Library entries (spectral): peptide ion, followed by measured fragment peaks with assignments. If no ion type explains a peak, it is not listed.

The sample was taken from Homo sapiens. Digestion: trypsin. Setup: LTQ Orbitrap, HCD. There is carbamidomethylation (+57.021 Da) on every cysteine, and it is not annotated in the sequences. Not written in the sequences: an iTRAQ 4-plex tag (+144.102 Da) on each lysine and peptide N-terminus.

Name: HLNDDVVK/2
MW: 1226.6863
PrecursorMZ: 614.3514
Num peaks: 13
110.071 12 immonium H
291.216 100 y1
390.285 59 y2
489.353 67 y3
509.296 7 b3
604.380 35 y4
605.841 6 precursor-NH3(2+)
624.322 23 b4
719.407 12 y5
739.351 21 b5
833.450 16 y6
838.420 5 b6
946.534 10 y7
Certainty: very high

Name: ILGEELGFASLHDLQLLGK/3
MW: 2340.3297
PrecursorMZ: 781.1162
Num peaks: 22
110.071 33 immonium H
120.081 75 immonium F
145.109 40 tag ion
183.112 6 int(SL-H2O)
201.123 7 int(SL)
251.149 8 int(LH)
253.093 10 int(HD)
291.214 71 y1
348.236 100 y2
461.320 75 y3
494.234 6 int(HDLQ)
534.319 14 y8(2+)
557.340 16 b4
574.403 27 y4
685.436 16 y5-NH3
686.383 32 b5
702.461 14 y5
763.903 10 b13(2+)
764.401 17 b13(2+)+i
799.468 9 b6
815.543 17 y6
856.484 13 b7
Certainty: very high

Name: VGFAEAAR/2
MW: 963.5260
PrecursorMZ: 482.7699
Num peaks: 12
120.081 23 immonium F
145.109 63 tag ion
158.093 17 y1-NH3
175.119 24 y1
273.204 30 a2
301.199 69 b2
317.193 23 y3
448.269 17 b3
517.274 20 y5
648.348 20 b5
719.385 14 b6
721.363 100 y7
Certainty: very high

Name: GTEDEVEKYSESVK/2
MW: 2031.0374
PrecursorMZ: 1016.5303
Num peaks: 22
136.075 5 immonium Y
145.108 15 tag ion
174.136 5 a1
202.130 6 b1
291.215 100 y1
303.180 5 b2
390.284 29 y2
402.248 7 int(EK)
404.227 8 a3
414.211 7 b3-H2O
432.222 29 b3
459.304 6 y3-H2O
477.316 49 y3
529.239 5 b4-H2O
547.249 73 b4
606.359 4 y4
676.292 31 b5
693.389 18 y5
734.405 6 y10-H2O(2+)
743.414 6 y10(2+)
775.361 9 b6
856.452 5 y6
Certainty: very high

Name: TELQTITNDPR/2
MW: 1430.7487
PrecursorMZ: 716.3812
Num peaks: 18
145.108 4 tag ion
157.108 9 y1-H2O
158.092 16 y1-NH3
175.119 99 y1
218.161 5 a1
246.156 4 b1
254.161 20 y2-H2O
255.145 16 y2-NH3
272.171 100 y2
347.204 3 a2
375.199 14 b2
460.288 6 a3
488.284 17 b3
588.347 2 a4
616.341 21 b4
699.379 15 b5-H2O
812.463 4 b6-H2O
816.420 2 y7
Certainty: very high